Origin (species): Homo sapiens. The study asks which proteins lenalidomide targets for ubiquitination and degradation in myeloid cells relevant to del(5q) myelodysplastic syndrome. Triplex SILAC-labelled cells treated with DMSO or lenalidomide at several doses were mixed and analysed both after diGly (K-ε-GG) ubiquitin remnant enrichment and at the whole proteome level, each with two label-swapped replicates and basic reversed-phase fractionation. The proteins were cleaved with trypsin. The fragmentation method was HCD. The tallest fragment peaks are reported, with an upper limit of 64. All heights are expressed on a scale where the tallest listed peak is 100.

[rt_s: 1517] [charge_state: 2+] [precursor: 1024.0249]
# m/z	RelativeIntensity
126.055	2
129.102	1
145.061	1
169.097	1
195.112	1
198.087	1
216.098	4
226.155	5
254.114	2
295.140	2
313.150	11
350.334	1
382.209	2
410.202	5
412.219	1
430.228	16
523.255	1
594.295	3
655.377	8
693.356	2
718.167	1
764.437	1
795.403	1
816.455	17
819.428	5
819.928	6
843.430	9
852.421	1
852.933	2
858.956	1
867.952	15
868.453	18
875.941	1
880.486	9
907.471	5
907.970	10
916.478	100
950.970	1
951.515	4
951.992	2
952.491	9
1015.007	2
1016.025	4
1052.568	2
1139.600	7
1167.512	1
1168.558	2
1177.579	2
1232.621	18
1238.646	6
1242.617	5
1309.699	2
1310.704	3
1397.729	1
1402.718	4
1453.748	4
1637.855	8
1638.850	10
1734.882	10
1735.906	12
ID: SGAPPPSGSAVSTAPQPKPADK
Estimated probability: 99%
Could also be: none in contention
Theoretical neutral mass: 2046.0382 Da
Backbone bonds with an ion: 13 of 21
Measured neutral mass: 2046.035 Da
Ion assignments:
129.102 y1-H2O
145.061 b2
169.097 int AP
195.112 int PP
198.087 b3-H2O
216.098 b3
226.155 int PK
295.140 b4-H2O
313.150 b4
382.209 a5
410.202 b5
412.219 y4-H2O
430.228 y4
594.295 b7
655.377 y6
819.428 y17^2
819.928 y17^2+i
858.956 y18-H2O^2
867.952 y18^2
868.453 y18^2+i
880.486 y8
907.471 y19-H2O^2
907.970 y19-NH3^2
916.478 y19^2
950.970 b21^2
951.515 y9
951.992 y20^2
1015.007 prec-H2O^2
1052.568 y10
1139.600 y11
1309.699 y13
1453.748 y15
1637.855 y17
1638.850 y17+i
1734.882 y18